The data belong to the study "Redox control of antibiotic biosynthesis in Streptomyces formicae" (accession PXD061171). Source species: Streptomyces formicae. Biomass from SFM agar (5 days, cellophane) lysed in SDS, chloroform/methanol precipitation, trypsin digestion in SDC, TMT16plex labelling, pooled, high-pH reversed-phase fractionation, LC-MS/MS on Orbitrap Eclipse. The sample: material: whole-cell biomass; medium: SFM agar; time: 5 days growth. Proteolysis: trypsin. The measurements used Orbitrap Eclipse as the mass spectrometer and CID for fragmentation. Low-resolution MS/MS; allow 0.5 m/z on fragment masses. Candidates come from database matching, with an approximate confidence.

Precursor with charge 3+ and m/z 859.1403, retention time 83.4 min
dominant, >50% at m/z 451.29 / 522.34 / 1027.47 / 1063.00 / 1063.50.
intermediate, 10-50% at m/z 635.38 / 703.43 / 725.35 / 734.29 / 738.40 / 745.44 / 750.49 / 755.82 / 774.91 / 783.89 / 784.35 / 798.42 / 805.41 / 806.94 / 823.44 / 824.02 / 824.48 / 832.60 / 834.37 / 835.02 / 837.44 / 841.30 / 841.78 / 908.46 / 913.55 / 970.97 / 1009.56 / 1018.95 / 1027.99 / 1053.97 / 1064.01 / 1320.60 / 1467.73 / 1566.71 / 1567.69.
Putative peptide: (+304.21)-LEVVDSSQGTFVTASDLAK(+304.21)
Posterior probability: 99%
Close rivals: none found
Error: -1.8 ppm; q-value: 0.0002; Source protein: Periplasmic aromatic aldehyde oxidoreductase, molybdenum binding subunit YagR (KY5_0465c, A0A291Q1S9); Organism: Streptomyces formicae; Neutral mass: 2574.399 Da
Fragment annotation:
ion	m/z
y1	451.29
y2	522.34
y3	635.38
b11-H2O(2+)	725.35
b11(2+)	734.29
b4	745.44
y4	750.49
b12-H2O(2+)	774.91
b12(2+)	783.89
b13(2+)	834.37
y5	837.44
y6	908.46
b15(2+)	913.55
b16(2+)	970.97
y7	1009.56
b17(2+)	1027.47
b18-H2O(2+)	1053.97
b18(2+)	1063.00
b10	1320.60
b11	1467.73
b12	1566.71
b12 isotope	1567.69